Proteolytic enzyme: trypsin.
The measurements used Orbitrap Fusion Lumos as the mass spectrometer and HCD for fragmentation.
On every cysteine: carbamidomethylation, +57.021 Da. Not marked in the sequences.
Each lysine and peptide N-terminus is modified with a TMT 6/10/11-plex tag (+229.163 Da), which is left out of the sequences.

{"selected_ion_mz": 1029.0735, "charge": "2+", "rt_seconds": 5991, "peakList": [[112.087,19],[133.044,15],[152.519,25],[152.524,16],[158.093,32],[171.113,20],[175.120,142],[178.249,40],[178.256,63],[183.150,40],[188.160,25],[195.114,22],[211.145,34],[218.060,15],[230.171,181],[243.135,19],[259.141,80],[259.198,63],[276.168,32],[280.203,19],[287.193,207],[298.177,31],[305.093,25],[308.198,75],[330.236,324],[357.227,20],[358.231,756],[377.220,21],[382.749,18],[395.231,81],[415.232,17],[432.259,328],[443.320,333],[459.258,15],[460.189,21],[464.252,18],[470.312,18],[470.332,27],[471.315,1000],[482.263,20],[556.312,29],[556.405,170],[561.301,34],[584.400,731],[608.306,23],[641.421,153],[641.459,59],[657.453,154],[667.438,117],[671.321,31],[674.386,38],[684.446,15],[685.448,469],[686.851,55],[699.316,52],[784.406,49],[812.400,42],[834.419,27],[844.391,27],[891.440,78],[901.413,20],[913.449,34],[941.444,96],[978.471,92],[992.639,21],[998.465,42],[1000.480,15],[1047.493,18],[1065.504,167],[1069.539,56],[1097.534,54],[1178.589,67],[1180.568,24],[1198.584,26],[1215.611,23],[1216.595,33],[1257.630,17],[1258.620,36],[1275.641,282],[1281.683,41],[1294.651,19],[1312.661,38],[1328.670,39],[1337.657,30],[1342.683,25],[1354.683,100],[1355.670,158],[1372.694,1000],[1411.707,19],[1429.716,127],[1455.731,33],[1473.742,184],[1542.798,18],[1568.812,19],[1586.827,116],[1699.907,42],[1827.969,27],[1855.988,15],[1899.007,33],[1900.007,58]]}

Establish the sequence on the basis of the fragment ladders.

A neutral mass of 2056.132 Da follows from the precursor at m/z 1029.0735 with charge 2+.

y series, read from the C-terminus, beginning at water plus a proton (19.018):
y1 175.120: +156.102 = R
y2 276.168: +101.048 = T
y ion 432.259: +156.091 = a gap, perhaps R, or G + V
y ion 561.301: +129.042 = E
y ion 674.386: +113.085 = L/I
y ion 834.419: +160.033 = C(+57.02)
y ion 891.440: +57.021 = G
y ion 978.471: +87.031 = S
y ion 1065.504: +87.033 = S
y ion 1178.589: +113.085 = L/I
y ion 1275.641: +97.052 = P
y ion 1372.694: +97.053 = P
y ion 1473.742: +101.048 = T
y ion 1586.827: +113.085 = L/I
y ion 1699.907: +113.080 = L/I
Remaining mass between the last y ion and MH+: 357.23 = a gap, perhaps Q, or A + G, after taking off the terminal +229.16

Reading from the N-terminal end, the b series starts at a proton (1.007):
b1 287.193: +286.186 = G with the terminal +229.16
b2 358.231: +71.038 = A
b3 471.315: +113.084 = L/I
b4 584.400: +113.085 = L/I
b5 685.448: +101.048 = T
b ion 992.639: +307.191 = an unassigned stretch

What the steps support is GALLTPPLSSGCLE[156.091]TR; they leave the rest open. L stands for leucine or isoleucine, which have the same mass.

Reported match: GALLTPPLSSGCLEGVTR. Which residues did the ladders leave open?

156.091 = GV (calculated 156.090)
Calculated mass 2056.119 Da; observed 2056.132 Da.

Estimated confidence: very high
Fragment assignments:
| m/z | ion |
|---|---|
| 112.09 | imm R-NH3 |
| 133.04 | imm C(cam) |
| 158.09 | y1-NH3 |
| 175.12 | y1 |
| 183.15 | internal PL-CO |
| 195.11 | internal PP |
| 211.15 | internal PL |
| 218.06 | internal GC |
| 230.17 | whole tag |
| 243.14 | internal LE |
| 259.14 | y2-NH3 |
| 259.20 | a1 |
| 276.17 | y2 |
| 287.19 | b1 |
| 298.18 | internal PLS |
| 305.09 | internal SGC |
| 308.20 | internal PPL |
| 330.24 | a2 |
| 357.23 | y3-H2O |
| 358.23 | b2 |
| 395.23 | internal PPLS |
| 415.23 | y4-NH3 |
| 432.26 | y4 |
| 443.32 | a3 |
| 460.19 | internal GCLE |
| 471.32 | b3 |
| 482.26 | internal PPLSS |
| 556.41 | a4 |
| 561.30 | y5 |
| 584.40 | b4 |
| 657.45 | a5 |
| 667.44 | b5-H2O |
| 674.39 | y6 |
| 685.45 | b5 |
| 686.85 | y13++ |
| 834.42 | y7 |
| 891.44 | y8 |
| 978.47 | y9 |
| 992.64 | b8 |
| 1047.49 | y10-H2O |
| 1065.50 | y10 |
| 1178.59 | y11 |
| 1257.63 | y12-H2O |
| 1258.62 | y12-NH3 |
| 1275.64 | y12 |
| 1354.68 | y13-H2O |
| 1355.67 | y13-NH3 |
| 1372.69 | y13 |
| 1455.73 | y14-H2O |
| 1473.74 | y14 |
| 1568.81 | y15-H2O |
| 1586.83 | y15 |
| 1699.91 | y16 |